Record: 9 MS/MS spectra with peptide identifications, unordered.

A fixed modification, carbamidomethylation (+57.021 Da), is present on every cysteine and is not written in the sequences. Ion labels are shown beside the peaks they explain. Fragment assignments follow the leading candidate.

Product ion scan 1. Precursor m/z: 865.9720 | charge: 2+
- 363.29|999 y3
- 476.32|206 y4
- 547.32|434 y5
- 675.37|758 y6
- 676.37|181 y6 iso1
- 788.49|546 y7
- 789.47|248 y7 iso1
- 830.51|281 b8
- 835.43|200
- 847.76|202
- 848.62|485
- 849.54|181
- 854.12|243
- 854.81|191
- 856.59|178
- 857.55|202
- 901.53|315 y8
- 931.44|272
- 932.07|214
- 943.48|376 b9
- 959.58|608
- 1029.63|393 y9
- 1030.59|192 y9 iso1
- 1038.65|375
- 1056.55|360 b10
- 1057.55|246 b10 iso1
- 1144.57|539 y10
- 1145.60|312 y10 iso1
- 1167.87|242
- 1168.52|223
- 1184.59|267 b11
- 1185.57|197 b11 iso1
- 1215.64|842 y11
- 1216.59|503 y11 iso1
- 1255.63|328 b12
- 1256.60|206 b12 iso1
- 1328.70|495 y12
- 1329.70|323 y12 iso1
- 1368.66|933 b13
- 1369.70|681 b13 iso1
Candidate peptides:
* MTAVIADQLIQAISEK (secure, 99%)
Modifications: none
Precursor mass error: +0.6 ppm
Intensity explained: 75%
Precursor neutral mass: 1729.929 Da

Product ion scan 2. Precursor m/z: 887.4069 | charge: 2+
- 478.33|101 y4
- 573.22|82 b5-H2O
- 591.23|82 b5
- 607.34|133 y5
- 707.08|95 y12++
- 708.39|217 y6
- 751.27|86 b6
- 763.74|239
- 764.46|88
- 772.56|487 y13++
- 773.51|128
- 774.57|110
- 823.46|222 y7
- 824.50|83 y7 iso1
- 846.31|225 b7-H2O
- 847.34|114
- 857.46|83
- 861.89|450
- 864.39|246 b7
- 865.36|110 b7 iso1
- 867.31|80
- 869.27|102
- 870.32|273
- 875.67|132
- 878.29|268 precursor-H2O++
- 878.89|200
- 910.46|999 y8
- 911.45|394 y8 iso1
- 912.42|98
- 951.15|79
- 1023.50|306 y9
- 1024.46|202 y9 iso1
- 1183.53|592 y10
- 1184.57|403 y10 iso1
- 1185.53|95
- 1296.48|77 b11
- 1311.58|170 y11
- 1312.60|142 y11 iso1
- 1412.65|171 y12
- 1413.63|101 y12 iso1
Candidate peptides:
* TEMTQCISDTEFLAK (secure, 99%)
Modifications: only the fixed ones
Precursor mass error: +1.8 ppm
Intensity explained: 73%
Protein: Protein FAM73B (A0A8W8KT91)
Precursor neutral mass: 1772.799 Da

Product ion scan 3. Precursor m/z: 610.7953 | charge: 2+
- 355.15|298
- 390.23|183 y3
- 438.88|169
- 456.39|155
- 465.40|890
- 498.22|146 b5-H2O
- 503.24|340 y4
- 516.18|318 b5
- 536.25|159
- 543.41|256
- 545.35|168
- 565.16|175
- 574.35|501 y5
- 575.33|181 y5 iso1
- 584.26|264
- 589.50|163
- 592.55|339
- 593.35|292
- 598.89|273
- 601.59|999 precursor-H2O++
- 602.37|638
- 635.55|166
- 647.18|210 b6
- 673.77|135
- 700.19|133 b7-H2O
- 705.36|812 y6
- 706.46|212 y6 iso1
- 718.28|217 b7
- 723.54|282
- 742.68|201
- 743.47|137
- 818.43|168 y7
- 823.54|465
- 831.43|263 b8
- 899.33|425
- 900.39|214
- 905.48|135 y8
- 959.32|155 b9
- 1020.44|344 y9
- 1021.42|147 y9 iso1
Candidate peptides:
* AEDSLMALQDK (secure, 99%)
Modifications: none
Precursor mass error: +0.5 ppm
Intensity explained: 47%
Precursor neutral mass: 1219.576 Da

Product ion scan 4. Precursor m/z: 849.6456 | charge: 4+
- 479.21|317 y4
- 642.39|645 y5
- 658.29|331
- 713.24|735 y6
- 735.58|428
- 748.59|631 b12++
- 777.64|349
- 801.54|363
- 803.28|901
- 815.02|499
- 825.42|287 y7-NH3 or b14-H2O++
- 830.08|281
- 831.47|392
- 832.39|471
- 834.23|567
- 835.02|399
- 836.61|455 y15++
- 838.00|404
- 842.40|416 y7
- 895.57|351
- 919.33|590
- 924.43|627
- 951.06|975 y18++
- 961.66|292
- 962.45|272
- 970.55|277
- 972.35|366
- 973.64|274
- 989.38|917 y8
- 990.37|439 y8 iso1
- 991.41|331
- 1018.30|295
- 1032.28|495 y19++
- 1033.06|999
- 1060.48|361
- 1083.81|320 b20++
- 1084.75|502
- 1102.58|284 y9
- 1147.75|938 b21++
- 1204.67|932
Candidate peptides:
* YENKPNICVTLYGDGAANQGQLFEAYNM(ox)AK (probable, 90%)
Modifications: oxidation on M28
Precursor mass error: -1.9 ppm
Intensity explained: 40%
Precursor neutral mass: 3394.553 Da

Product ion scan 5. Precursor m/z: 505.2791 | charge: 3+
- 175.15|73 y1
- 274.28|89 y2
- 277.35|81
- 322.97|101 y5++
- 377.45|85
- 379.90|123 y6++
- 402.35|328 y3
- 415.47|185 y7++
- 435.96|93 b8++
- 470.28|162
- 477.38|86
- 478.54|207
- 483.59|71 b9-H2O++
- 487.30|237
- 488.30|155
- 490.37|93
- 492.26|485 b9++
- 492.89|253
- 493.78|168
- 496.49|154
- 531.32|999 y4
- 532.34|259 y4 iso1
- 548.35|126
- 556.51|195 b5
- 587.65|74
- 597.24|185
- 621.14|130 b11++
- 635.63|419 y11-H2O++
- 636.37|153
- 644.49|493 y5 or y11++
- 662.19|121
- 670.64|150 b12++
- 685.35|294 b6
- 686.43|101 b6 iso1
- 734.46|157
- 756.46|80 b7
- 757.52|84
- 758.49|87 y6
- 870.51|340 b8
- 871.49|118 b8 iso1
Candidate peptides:
* IIDTLEANIEQVR (secure, 99%)
Modifications: none
Precursor mass error: +0.5 ppm
Intensity explained: 67%
Precursor neutral mass: 1512.815 Da

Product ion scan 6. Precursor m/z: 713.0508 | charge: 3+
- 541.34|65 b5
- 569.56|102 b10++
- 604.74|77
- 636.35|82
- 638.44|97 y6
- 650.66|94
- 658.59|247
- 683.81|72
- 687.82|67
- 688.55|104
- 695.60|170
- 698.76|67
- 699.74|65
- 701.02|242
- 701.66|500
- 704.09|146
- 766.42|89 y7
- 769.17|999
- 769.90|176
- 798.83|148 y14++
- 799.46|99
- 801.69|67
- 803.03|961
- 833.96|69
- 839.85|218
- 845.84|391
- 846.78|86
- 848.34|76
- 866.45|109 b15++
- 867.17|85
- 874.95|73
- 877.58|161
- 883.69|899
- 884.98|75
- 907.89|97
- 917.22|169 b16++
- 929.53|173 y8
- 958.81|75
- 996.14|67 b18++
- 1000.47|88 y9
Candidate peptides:
* LNTLVQQLQVAYQMTTTGK (probable, 90%)
Modifications: none
Precursor mass error: +2.7 ppm
Intensity explained: 14%
Precursor neutral mass: 2136.131 Da

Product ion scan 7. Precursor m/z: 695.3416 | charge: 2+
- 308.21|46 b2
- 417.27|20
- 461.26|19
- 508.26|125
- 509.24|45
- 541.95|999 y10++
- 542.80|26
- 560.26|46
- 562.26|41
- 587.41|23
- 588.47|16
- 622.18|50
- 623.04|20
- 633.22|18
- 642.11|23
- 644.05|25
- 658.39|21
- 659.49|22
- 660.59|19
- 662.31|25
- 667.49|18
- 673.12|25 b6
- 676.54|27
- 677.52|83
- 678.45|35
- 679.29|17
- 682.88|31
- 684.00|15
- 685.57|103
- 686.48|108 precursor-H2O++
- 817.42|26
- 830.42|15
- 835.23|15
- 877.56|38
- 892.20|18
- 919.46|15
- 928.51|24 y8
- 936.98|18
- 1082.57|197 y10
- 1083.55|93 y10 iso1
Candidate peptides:
* FCPGPNCAVIVR (probable, 90%)
Modifications: only the fixed ones
Precursor mass error: -0.5 ppm
Intensity explained: 58%
Precursor neutral mass: 1388.669 Da

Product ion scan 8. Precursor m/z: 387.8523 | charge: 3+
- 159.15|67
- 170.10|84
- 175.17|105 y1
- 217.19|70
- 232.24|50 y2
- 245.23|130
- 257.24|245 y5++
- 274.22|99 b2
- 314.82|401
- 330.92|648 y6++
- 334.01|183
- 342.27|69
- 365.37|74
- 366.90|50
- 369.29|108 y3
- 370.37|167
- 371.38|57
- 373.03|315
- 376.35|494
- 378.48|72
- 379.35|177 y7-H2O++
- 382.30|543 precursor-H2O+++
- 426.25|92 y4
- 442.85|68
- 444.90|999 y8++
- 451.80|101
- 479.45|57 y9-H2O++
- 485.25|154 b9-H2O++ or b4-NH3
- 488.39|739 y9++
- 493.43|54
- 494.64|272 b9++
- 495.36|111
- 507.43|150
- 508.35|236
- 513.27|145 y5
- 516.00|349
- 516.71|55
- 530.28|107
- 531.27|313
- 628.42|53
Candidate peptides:
* WSIDFSGHGR (secure, 99%)
Modifications: none
Precursor mass error: -1.1 ppm
Intensity explained: 54%
Precursor neutral mass: 1160.535 Da

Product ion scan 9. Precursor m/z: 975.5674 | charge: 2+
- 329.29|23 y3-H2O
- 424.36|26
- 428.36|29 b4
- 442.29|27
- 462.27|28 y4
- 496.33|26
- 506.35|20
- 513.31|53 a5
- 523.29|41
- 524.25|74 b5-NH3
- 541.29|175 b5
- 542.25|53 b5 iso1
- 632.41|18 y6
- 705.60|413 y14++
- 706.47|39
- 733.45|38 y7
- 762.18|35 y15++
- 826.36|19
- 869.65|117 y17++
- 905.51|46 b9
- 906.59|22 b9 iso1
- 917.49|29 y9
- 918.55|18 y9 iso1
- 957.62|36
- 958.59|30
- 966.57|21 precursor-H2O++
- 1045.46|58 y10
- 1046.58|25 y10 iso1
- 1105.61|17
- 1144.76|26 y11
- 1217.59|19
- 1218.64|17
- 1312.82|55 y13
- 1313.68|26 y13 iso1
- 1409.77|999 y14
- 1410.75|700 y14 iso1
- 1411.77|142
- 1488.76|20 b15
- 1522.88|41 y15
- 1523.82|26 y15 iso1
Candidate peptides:
* LVSQLPPAVQALTGIDLSK (secure, 99%)
Modifications: none
Precursor mass error: +0.3 ppm
Intensity explained: 87%
Precursor neutral mass: 1949.120 Da

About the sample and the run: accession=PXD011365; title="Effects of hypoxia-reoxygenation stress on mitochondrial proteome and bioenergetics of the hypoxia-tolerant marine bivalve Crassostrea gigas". Derived from Magallana gigas. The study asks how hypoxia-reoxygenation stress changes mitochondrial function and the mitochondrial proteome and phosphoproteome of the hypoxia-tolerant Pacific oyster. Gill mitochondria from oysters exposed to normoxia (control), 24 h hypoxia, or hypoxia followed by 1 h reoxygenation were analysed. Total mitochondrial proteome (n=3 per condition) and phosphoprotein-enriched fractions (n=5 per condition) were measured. Proteins were cut into peptides with trypsin. Fragment tolerance: 0.5 m/z.